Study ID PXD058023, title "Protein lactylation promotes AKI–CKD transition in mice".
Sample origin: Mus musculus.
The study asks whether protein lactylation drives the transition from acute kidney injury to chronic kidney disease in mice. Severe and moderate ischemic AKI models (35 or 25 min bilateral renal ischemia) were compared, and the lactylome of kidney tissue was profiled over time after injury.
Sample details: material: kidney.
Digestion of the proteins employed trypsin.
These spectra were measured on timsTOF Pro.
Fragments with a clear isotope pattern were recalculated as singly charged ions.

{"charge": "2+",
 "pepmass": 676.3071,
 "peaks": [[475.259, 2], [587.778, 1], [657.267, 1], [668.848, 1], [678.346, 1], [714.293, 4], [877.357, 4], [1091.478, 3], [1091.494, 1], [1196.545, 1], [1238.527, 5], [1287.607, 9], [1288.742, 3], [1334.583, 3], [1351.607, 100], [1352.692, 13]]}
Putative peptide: LM[Oxidation]K[hydroxyisobutyryl]YGGHGYSH, 40%
Ion assignments:
657.267: y6
714.293: y7
877.357: y8
1091.494: y9
1238.527: y10
475.259: b3
1196.545: b10
1351.607: parent